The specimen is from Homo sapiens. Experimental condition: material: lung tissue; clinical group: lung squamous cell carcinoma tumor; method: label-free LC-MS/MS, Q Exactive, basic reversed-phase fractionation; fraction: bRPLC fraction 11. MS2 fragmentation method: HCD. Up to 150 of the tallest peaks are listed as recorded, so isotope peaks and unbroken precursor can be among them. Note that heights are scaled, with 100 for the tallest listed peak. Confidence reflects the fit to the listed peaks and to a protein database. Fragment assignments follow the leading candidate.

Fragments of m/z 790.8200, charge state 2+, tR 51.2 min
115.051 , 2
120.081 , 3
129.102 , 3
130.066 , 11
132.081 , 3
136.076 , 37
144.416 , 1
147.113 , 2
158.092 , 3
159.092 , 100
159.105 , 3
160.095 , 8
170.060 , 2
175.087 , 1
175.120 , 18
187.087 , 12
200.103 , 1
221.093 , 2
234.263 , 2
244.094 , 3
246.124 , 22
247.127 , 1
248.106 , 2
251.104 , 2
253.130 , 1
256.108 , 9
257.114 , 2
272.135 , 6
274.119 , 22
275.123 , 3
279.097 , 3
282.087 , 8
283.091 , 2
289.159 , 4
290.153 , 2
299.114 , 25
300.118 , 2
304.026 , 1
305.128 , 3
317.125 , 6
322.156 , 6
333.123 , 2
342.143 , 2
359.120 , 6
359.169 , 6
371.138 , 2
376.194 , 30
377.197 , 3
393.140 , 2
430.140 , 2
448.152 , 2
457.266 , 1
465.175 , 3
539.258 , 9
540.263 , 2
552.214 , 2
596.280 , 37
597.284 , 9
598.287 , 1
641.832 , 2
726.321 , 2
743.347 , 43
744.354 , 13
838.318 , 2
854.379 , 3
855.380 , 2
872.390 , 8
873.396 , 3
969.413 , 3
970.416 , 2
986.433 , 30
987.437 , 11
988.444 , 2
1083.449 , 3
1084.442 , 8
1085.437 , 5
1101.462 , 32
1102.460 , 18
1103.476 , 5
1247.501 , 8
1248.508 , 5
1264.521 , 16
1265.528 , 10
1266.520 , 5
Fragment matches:
* 120.081 = imm. F
* 136.076 = imm. Y
* 158.092 = y1-NH3
* 159.092 = imm. W
* 160.095 = imm. W isotope
* 175.120 = y1
* 221.093 = int GY
* 244.094 = int NE
* 251.104 = int YS
* 272.135 = y2-NH3
* 279.097 = int YD
* 289.159 = y2
* 299.114 = b2-H2O
* 300.118 = b2-H2O isotope
* 317.125 = b2
* 359.120 = int DNE
* 359.169 = y3-NH3
* 376.194 = y3
* 377.197 = y3 isotope
* 393.140 = int YDN
* 465.175 = int WYD
* 539.258 = y4
* 540.263 = y4 isotope
* 596.280 = y5
* 597.284 = y5 isotope
* 598.287 = y5 2nd isotope
* 726.321 = y6-NH3
* 743.347 = y6
* 744.354 = y6 isotope
* 854.379 = y7-H2O
* 855.380 = y7-H2O isotope
* 872.390 = y7
* 873.396 = y7 isotope
* 969.413 = y8-NH3
* 970.416 = y8-NH3 isotope
* 986.433 = y8
* 987.437 = y8 isotope
* 988.444 = y8 2nd isotope
* 1083.449 = y9-H2O
* 1084.442 = y9-NH3
* 1085.437 = y9-NH3 isotope
* 1101.462 = y9
* 1102.460 = y9 isotope
* 1247.501 = y10-NH3
* 1248.508 = y10-NH3 isotope
* 1264.521 = y10
* 1265.528 = y10 isotope
* 1266.520 = y10 2nd isotope
Peptide call: (+43.01)-SWYDNEFGYSNR (90%)
Modified residues: carbamylation on the N-terminus | Calculated mass: 1579.6328 Da | Backbone bonds with an ion: 10 of 11 | Protein: Glyceraldehyde-3-phosphate dehydrogenase (GAPDH, P04406) | Taxon: Homo sapiens | Residues whose order the peaks leave open: S1-W2